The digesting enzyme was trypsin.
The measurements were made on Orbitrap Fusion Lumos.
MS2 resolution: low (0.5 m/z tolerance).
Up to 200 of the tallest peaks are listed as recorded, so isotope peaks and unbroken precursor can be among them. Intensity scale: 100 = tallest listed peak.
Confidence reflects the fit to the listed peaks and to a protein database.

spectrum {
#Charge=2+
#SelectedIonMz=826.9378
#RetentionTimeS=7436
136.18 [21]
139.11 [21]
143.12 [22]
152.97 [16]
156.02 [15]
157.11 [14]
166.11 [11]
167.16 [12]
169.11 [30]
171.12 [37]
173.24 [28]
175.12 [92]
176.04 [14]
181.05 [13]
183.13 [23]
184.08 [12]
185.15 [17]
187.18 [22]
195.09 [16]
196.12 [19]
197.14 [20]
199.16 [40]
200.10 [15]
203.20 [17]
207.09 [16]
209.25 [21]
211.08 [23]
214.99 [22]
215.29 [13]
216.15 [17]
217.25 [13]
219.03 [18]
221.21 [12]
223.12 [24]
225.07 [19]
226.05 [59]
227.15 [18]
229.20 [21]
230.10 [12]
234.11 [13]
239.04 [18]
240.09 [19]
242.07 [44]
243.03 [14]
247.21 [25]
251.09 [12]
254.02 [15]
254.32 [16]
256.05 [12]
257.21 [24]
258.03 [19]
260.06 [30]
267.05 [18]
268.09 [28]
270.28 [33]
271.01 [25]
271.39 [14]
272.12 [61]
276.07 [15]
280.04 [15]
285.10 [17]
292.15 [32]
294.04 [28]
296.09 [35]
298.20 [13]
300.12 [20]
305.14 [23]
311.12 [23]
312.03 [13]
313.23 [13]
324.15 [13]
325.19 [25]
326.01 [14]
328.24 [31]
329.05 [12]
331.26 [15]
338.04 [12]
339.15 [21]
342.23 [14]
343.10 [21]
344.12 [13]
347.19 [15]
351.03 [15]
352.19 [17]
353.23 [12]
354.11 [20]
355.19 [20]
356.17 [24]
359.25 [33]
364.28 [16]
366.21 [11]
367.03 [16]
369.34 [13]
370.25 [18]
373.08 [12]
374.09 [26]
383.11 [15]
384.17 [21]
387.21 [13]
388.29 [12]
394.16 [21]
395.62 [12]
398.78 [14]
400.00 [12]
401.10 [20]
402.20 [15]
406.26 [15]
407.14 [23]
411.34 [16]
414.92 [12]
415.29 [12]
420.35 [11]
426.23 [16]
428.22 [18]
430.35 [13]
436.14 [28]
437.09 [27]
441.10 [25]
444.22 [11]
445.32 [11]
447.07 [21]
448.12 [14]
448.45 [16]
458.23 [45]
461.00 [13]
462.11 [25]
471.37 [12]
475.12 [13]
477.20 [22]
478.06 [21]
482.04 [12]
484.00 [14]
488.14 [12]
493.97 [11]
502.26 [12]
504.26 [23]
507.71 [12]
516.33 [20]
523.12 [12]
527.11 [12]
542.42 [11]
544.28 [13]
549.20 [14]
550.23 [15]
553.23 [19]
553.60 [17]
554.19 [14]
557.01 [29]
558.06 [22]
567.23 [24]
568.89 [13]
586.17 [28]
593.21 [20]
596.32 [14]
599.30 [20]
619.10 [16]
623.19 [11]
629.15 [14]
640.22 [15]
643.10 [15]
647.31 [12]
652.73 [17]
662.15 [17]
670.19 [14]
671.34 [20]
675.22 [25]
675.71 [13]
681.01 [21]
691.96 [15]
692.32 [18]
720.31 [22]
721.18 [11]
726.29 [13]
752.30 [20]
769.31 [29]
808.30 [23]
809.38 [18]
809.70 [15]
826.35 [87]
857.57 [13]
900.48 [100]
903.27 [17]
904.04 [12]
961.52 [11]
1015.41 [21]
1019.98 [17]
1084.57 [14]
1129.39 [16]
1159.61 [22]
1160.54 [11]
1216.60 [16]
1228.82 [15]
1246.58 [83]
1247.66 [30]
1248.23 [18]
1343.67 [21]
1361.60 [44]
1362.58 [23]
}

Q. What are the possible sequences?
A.
1) YKDSGSDMVLVGLLR - confident

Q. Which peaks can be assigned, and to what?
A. 175.12 = y1, 292.15 = b2, 407.14 = b3, 458.23 = y4, 523.12 = a5, 900.48 = y8, 1159.61 = y11, 1160.54 = y11 isotope, 1246.58 = y12, 1247.66 = y12 isotope, 1361.60 = y13, 1362.58 = y13 isotope

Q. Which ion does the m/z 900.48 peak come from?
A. The annotation at m/z 900.48 is y8, which stands for the last 8 residues (MVLVGLLR), charge 1+.